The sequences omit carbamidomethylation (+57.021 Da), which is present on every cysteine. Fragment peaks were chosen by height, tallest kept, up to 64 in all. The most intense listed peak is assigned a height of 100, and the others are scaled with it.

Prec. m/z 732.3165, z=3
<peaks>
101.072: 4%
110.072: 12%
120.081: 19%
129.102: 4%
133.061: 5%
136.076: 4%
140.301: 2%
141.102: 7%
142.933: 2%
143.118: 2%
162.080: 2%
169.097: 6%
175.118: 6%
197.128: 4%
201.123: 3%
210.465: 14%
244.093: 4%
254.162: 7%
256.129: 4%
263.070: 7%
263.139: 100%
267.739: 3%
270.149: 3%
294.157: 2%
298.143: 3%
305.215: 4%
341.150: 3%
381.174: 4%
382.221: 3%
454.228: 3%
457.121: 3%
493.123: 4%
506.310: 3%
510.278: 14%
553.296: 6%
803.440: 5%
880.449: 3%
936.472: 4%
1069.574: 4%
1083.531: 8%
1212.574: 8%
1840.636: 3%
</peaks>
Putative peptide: RPQQPASNGFEDM(ox)DDDIPF
Estimated probability: 90%
Could also be: none found
PTMs: oxidation on M13
Elemental formula: C93H135N25O35S
Mass error: +0.2 ppm
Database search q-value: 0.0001
Order not shown by the fragments: R1-P2, P5-G9, D12-I17, P18-F19
Fragment matches: imm. Q = 101.072, imm. F = 120.081, int. PA-CO = 141.102, int. PA = 169.097, b2 = 254.162, int. PAS = 256.129, int. DM(ox) = 263.070, y2 = 263.139, b3 = 382.221, int. DM(ox)DD = 493.123, b4 = 510.278, b9 = 936.472, b10 = 1083.531, b11 = 1212.574

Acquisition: The sample originates from Cupriavidus necator H16. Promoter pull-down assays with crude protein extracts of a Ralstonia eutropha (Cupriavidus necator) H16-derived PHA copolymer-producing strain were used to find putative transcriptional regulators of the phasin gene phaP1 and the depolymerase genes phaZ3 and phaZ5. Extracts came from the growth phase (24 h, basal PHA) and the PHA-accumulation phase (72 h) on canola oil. Sample conditions: strain: Re2058/pCB113 (derived from H16); material: promoter pull-down eluate from crude protein extract; medium: mineral salts medium with canola oil and urea; treatment: promoter DNA pull-down. The digestion used trypsin. Mass spectrometer: Q Exactive HF. Charge deconvolution was applied to those fragments whose charge was readable.